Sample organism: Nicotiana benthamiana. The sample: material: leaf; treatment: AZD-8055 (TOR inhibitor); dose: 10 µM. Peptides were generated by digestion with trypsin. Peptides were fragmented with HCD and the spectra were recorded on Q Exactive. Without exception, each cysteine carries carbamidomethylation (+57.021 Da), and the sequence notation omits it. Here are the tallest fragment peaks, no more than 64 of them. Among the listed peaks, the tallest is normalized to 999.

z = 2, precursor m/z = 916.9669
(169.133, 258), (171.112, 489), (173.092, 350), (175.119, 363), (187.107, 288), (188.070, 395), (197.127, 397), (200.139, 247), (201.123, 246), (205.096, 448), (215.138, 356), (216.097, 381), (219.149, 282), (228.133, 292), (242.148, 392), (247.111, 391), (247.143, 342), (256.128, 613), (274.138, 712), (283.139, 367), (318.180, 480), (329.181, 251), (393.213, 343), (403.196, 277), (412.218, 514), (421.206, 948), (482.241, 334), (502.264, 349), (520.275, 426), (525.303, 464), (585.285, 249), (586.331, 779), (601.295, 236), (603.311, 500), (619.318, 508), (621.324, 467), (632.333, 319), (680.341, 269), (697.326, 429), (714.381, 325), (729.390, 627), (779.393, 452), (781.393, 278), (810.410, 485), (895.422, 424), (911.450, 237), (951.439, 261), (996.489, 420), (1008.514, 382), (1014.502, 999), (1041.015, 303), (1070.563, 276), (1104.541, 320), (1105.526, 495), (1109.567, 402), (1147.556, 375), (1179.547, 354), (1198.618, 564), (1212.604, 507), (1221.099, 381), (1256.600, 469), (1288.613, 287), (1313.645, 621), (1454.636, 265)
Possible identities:
- SSVFVTPTPGMPVSQIW (secure, 99%)
Modified residues: none; Molecular formula: C85H129N19O24S; Error: +0.8 ppm; Bond coverage: 9 of 16; Precursor neutral mass: 1831.919 Da; Specificity: one end was not made by the enzyme
Peak identities:
y1	205.10
b3-H2O	256.13
b3	274.14
y2	318.18
int(SQI)	329.18
a4	393.21
b4-H2O	403.20
int(PVSQ)	412.22
b4	421.21
int(PGMPV)	482.24
b5-H2O	502.26
b5	520.28
int(PVSQI)	525.30
b6-H2O	603.31
b6	621.32
y5	632.33
y6	729.39
y9-H2O	996.49
y9	1014.50
b11	1104.54
y11	1212.60
y12	1313.65